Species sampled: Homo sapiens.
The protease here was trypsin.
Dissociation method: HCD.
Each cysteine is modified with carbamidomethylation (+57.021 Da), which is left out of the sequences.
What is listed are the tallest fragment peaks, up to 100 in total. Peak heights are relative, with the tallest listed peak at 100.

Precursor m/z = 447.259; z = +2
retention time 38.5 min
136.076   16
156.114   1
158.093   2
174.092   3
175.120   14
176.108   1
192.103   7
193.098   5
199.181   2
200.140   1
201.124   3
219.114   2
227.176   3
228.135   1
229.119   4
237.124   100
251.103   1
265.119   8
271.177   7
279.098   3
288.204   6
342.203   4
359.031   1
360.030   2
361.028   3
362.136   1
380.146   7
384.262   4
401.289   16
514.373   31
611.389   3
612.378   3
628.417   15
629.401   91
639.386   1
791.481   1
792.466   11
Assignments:
mz,ion
175.12,y_1 +R
288.20,y_2 +L
401.29,y_3 +I
514.37,y_4 +I
629.40,y_5 +N(deam)
792.47,y_6 +Y
265.12,b_2 +TY
380.15,b_3 +N(deam)
158.09,y_1-NH3
271.18,y_2-NH3
384.26,y_3-NH3
612.38,y_5-NH3
362.14,b_3-H2O
237.12,a_2
199.18,internal II-CO
201.12,internal N(deam)I-CO
227.18,internal II
229.12,internal N(deam)I
251.10,internal YN(deam)-CO
279.10,internal YN(deam)
342.20,internal N(deam)II
136.08,imm. Y
Best candidate: TYN(deam)IILR (confidence 99%)
Modifications: deamidation on N3; Calculated mass: 892.5018 Da; Intensity explained: 87%; Bond coverage: 6 of 6; Protein match: cGMP-dependent protein kinase 1 (PRKG1, Q13976); Residues: 566-572; Organism: Homo sapiens